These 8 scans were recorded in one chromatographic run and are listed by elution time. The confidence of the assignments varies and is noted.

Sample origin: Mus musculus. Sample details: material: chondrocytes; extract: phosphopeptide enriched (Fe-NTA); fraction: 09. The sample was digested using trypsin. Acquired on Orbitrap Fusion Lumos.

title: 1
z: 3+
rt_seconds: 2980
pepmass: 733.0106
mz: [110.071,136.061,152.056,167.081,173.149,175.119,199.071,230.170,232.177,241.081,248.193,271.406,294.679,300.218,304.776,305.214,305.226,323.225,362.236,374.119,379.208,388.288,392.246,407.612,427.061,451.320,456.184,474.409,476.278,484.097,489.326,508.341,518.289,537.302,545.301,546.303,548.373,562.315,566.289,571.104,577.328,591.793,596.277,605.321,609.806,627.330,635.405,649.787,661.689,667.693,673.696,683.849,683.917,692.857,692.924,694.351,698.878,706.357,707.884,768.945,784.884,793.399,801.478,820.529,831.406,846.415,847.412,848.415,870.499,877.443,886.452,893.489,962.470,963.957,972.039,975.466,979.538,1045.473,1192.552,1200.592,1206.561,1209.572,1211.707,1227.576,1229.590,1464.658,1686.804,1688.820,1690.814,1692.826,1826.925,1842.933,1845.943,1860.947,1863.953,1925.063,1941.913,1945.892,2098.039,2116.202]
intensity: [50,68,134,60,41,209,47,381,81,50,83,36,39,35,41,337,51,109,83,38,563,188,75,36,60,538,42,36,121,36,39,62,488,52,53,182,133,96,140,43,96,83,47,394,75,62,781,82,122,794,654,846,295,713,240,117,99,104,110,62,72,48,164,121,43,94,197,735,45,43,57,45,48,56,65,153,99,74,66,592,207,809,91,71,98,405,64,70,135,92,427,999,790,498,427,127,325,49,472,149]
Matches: {"[TMTpro]-GNEPGSERS[Phospho]PS[Phospho]PSK[TMTpro]": 0.98}
Fragment assignments: 451.320 y1, 635.405 y3, 362.236 b1, 476.278 b2, 605.321 b3, 975.466 b7, 566.289 b8 2+, 649.787 b9 2+, 801.478 y5-H3PO4, 1200.592 b9-H3PO4, 577.328 a3, 305.214 cleaved tag

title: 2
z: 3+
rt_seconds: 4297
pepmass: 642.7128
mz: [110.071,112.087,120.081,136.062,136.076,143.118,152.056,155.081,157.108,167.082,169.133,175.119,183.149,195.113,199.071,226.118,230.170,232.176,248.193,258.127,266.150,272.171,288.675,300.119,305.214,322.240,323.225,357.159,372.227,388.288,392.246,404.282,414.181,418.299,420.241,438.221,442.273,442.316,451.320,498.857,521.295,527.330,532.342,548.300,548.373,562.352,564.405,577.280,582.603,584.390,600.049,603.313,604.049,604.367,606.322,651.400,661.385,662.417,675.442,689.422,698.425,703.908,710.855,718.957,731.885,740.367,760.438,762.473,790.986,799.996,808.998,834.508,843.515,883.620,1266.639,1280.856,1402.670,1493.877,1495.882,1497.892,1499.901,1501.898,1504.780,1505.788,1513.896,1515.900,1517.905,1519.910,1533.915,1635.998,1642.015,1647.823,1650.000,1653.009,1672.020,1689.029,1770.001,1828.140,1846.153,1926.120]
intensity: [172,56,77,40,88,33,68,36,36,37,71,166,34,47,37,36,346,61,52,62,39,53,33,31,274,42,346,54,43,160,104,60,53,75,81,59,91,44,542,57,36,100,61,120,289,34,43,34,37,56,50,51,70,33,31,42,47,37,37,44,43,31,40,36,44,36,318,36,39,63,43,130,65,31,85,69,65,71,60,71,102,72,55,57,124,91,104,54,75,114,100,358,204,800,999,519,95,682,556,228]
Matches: {"[TMTpro]-SSS[Phospho]LGNLK[TMTpro]K[TMTpro]": 0.80, "[TMTpro]-SS[Phospho]SLGNLK[TMTpro]K[TMTpro]": 0.05}
Fragment assignments (top candidate): 451.320 y1, 883.620 y2, 442.316 y2 2+, 498.857 y3 2+, 584.390 y5 2+, 1280.856 y6, 392.246 b1, 675.442 y7-H3PO4 2+, 718.957 y8-H3PO4 2+, 548.300 b3-H3PO4, 661.385 b4-H3PO4, 689.422 b8-H3PO4 2+, 1926.120 precursor, 305.214 cleaved tag

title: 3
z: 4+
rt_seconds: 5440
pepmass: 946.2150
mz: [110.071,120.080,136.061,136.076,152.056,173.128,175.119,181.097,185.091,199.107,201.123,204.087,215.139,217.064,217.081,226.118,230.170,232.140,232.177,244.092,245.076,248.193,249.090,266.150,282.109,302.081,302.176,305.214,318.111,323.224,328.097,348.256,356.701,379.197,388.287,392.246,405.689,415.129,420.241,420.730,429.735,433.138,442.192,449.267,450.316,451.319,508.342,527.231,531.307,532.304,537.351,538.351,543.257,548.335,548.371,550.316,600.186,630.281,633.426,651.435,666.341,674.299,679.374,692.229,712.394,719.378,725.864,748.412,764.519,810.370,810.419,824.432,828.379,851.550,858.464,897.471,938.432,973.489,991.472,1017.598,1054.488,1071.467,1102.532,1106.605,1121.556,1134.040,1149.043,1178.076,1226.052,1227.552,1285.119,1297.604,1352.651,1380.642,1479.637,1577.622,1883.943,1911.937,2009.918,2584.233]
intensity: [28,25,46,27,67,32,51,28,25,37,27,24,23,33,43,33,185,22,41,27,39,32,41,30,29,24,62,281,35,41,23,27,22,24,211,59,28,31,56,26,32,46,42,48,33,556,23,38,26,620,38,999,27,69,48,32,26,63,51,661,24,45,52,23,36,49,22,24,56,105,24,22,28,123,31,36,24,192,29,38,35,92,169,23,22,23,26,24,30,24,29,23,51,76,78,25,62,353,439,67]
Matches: {"[TMTpro]-SGT[Phospho]PTQDEMMDK[TMTpro]PTSSSVDTM[Oxidation]SLLSK[TMTpro]": 0.99}
Fragment assignments: 451.319 y1, 538.351 y2, 651.435 y3, 764.519 y4, 851.550 y5, 550.316 y7 2+, 392.246 b1, 449.267 b2, 630.281 b3, 828.379 b5, 1071.467 b7, 1577.622 b11, 2009.918 b12, 633.426 y3-H2O, 532.304 b3-H3PO4, 810.370 b5-H2O, 858.464 b6-H3PO4, 938.432 b6-H2O, 973.489 b7-H3PO4, 1102.532 b8-H3PO4, 1479.637 b11-H3PO4, 1911.937 b12-H3PO4, 1226.052 b17-H2O 2+, 173.128 int(SL-CO), 181.097 int(PT-H2O), 199.107 int(PT), 201.123 int(SL), 217.081 int(DT), 244.092 int(QD), 245.076 int(DE), 249.090 int(TM[Oxidation]), 442.192 int(PTQD), 548.335 int(DK[TMTpro]), 679.374 int(MDK[TMTpro]), 810.419 int(MMDK[TMTpro]), 305.214 cleaved tag

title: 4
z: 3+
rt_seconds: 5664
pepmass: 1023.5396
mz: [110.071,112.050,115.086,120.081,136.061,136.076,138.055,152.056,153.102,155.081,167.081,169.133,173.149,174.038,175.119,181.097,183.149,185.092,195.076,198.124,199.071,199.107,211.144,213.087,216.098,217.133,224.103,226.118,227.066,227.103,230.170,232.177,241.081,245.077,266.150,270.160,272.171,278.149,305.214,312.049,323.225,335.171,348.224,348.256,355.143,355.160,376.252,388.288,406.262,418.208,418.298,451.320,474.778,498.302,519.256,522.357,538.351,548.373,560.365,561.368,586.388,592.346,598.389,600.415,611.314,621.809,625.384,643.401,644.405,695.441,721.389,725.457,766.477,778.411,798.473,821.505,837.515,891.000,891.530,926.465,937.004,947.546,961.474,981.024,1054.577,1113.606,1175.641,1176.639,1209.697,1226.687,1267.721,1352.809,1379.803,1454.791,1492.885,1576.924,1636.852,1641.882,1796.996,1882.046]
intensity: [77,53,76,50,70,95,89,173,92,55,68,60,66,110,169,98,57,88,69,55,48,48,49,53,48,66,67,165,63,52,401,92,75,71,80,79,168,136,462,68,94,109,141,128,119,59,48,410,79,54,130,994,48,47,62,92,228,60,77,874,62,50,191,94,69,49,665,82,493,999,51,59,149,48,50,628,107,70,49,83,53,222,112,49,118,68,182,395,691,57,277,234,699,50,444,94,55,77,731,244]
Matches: {"[TMTpro]-EK[TMTpro]EVDGLLTSDPMGS[Phospho]PVSSK[TMTpro]": 0.99}
Fragment assignments: 451.320 y1, 538.351 y2, 625.384 y3, 821.505 y5, 498.302 b3 2+, 1209.697 b5, 1379.803 b7, 1492.885 b8, 947.546 y7-H3PO4, 1175.641 y9-H3PO4, 406.262 a1, 305.214 cleaved tag

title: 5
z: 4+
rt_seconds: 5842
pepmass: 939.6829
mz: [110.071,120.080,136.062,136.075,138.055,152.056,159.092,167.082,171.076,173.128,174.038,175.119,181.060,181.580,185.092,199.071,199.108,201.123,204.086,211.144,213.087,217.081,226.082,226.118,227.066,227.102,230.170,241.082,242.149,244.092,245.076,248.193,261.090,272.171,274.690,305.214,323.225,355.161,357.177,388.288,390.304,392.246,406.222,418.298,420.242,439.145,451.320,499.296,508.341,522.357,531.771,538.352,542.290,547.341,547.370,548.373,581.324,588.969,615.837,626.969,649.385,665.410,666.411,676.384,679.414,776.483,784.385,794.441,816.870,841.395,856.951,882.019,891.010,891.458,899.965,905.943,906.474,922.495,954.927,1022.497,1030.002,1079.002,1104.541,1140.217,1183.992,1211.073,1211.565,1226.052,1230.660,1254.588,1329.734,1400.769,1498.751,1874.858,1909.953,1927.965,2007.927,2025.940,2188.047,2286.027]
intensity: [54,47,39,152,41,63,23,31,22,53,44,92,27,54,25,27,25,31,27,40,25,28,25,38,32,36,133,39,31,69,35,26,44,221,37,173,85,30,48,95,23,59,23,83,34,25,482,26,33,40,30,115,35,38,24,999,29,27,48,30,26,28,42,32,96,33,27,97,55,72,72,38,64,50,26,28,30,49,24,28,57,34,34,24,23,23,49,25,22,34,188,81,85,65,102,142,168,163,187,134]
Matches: {"[TMTpro]-LEETEVRS[Phospho]VAS[Phospho]NQSEMEYSSLQDMPK[TMTpro]": 0.95}
Fragment assignments: 451.320 y1, 548.373 y2, 274.690 y2 2+, 679.414 y3, 794.441 y4, 922.495 y5, 418.298 b1, 547.341 b2, 676.384 b3, 906.474 b5, 581.324 b7 2+, 1498.751 b10, 1230.660 b8-H3PO4, 615.837 b8-H3PO4 2+, 1329.734 b9-H3PO4, 1400.769 b10-H3PO4, 784.385 b11-H3PO4 2+, 2025.940 b15-H3PO4, 1079.002 b16-H3PO4 2+, 2286.027 b17-H3PO4, 1183.992 b17-NH3 2+, 390.304 a1, 173.128 int(SL-CO), 199.071 int(SE-H2O), 201.123 int(SL), 217.081 int(SE), 242.149 int(LQ), 244.092 int(QD), 261.090 int(EM), 357.177 int(LQD), 136.075 imm. Y, 305.214 cleaved tag

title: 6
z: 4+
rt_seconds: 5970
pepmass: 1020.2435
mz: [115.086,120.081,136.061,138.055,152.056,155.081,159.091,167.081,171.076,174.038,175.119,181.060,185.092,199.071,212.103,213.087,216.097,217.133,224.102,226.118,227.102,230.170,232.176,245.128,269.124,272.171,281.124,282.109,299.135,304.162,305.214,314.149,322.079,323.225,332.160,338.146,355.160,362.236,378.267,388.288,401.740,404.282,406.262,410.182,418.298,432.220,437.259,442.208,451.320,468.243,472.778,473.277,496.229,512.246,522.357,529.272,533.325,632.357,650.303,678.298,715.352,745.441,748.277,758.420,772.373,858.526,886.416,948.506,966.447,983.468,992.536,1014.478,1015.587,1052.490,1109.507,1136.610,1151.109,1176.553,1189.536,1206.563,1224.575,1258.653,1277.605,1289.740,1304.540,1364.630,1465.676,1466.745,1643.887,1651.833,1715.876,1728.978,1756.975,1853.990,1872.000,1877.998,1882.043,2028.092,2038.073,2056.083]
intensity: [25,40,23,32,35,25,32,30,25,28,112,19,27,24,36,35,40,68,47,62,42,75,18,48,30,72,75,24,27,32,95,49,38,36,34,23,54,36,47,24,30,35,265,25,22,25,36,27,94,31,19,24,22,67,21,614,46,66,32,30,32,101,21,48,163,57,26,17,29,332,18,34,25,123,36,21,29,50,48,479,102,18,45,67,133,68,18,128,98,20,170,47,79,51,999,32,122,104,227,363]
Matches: {"[TMTpro]-TPELLTSSRPEQLDPSPFSQTSAPGS[Phospho]PNGWPQER": 0.99}
Fragment assignments: 175.119 y1, 304.162 y2, 432.220 y3, 529.272 y4, 715.352 y5, 772.373 y6, 886.416 y7, 983.468 y8, 1304.540 y11, 406.262 b1, 632.357 b3, 745.441 b4, 858.526 b5, 1289.740 b9, 758.420 b11 2+, 1643.887 b12, 1756.975 b13, 1872.000 b14, 2056.083 b16, 512.246 y4-NH3, 966.447 y8-NH3, 1052.490 y9-H3PO4, 1109.507 y10-H3PO4, 1206.563 y11-H3PO4, 1277.605 y12-H3PO4, 1364.630 y13-H3PO4, 1465.676 y14-H3PO4, 1853.990 b14-H2O, 2038.073 b16-H2O, 378.267 a1, 1728.978 a13, 2028.092 a16, 155.081 int(PG), 167.081 int(PS-H2O), 185.092 int(PS), 212.103 int(PN), 213.087 int(DP), 216.097 int(SQ), 217.133 int(PF-CO), 226.118 int(PQ), 227.102 int(PE), 245.128 int(PF), 269.124 int(PNG), 314.149 int(SPF-H2O), 322.079 int(PGS[Phospho]), 332.160 int(SPF), 355.160 int(PEQ), 468.243 int(PEQL), 120.081 imm. F, 159.091 imm. W, 305.214 cleaved tag

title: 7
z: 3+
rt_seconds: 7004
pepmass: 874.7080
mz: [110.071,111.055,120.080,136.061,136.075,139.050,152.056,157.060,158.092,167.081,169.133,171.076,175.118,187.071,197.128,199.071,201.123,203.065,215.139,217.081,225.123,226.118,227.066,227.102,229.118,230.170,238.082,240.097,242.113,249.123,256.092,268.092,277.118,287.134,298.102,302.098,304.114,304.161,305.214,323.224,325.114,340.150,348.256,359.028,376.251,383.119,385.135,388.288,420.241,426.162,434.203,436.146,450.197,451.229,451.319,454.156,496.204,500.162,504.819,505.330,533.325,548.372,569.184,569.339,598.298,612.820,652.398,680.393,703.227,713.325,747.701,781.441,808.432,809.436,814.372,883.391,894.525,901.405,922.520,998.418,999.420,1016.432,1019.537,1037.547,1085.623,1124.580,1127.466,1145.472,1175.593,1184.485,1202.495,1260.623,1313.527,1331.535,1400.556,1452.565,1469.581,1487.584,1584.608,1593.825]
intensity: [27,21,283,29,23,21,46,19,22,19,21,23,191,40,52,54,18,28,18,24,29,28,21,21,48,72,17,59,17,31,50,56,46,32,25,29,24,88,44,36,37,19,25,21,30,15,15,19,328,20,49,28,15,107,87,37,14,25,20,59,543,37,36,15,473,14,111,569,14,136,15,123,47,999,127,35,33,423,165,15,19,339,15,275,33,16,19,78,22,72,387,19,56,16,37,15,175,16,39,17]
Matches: {"[TMTpro]-DLFELDSS[Phospho]EGEDSTDFFER": 0.95}
Fragment assignments: 175.118 y1, 304.161 y2, 451.229 y3, 226.118 y3 2+, 598.298 y4, 713.325 y5, 814.372 y6, 901.405 y7, 1016.432 y8, 1145.472 y9, 1202.495 y10, 1331.535 y11, 420.241 b1, 533.325 b2, 680.393 b3, 809.436 b4, 922.520 b5, 1037.547 b6, 1124.580 b7, 158.092 y1-NH3, 287.134 y2-NH3, 434.203 y3-NH3, 883.391 y7-H2O, 998.418 y8-H2O, 1127.466 y9-H2O, 1184.485 y10-H2O, 1313.527 y11-H2O, 1400.556 y12-H3PO4, 1487.584 y13-H3PO4, 1019.537 b6-H2O, 505.330 a2, 652.398 a3, 781.441 a4, 894.525 a5, 187.071 int(EG), 199.071 int(TD-H2O), 201.123 int(LD-CO), 203.065 int(DS), 217.081 int(TD), 229.118 int(LD), 249.123 int(FE-CO), 277.118 int(FE), 302.098 int(GED), 304.114 int(DST), 120.080 imm. F, 305.214 cleaved tag

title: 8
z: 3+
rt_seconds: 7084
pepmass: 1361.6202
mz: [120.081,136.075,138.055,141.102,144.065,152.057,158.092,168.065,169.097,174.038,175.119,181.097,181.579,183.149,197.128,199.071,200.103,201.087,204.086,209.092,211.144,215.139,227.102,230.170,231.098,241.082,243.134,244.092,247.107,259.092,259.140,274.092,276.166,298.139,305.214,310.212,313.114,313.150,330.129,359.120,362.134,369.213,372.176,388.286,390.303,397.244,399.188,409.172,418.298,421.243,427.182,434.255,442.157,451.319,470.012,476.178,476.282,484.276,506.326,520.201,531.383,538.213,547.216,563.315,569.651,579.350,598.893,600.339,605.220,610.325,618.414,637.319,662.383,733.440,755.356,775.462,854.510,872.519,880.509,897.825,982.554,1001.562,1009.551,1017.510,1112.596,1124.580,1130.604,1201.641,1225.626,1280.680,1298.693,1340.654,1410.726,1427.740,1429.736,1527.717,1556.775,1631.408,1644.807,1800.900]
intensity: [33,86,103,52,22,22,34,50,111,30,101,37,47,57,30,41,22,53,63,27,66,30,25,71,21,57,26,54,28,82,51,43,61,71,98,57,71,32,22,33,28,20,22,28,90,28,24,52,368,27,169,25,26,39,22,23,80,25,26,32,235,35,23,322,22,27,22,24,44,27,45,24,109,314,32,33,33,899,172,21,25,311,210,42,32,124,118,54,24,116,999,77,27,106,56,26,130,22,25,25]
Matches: {"[TMTpro]-LISDFEDTDGEGGAYT[Phospho]DNELEEPAEEPLVSSITR": 0.65, "[TMTpro]-LISDFEDTDGEGGAY[Phospho]TDNELEEPAEEPLVSSITR": 0.30}
Fragment assignments (top candidate): 175.119 y1, 276.166 y2, 476.282 y4, 563.315 y5, 662.383 y6, 775.462 y7, 872.519 y8, 1001.562 y9, 1130.604 y10, 1201.641 y11, 1298.693 y12, 1427.740 y13, 1556.775 y14, 418.298 b1, 531.383 b2, 618.414 b3, 733.440 b4, 880.509 b5, 1009.551 b6, 1124.580 b7, 1225.626 b8, 1340.654 b9, 158.092 y1-NH3, 259.140 y2-NH3, 854.510 y8-H2O, 1112.596 y10-H2O, 1280.680 y12-H2O, 390.303 a1, 141.102 int(PA-CO), 169.097 int(PA), 183.149 int(PL-CO), 197.128 int(IT-H2O), 201.087 int(AE), 209.092 int(EP-H2O), 211.144 int(PL), 215.139 int(IT), 227.102 int(EP), 231.098 int(EE-CO), 241.082 int(EE-H2O), 243.134 int(EL), 244.092 int(NE), 259.092 int(EE), 298.139 int(EPA), 310.212 int(PLV), 330.129 int(AEE), 359.120 int(DNE), 372.176 int(ELE), 397.244 int(PLVS), 427.182 int(EEPA), 484.276 int(PLVSS), 637.319 int(PAEEPL), 120.081 imm. F, 136.075 imm. Y, 305.214 cleaved tag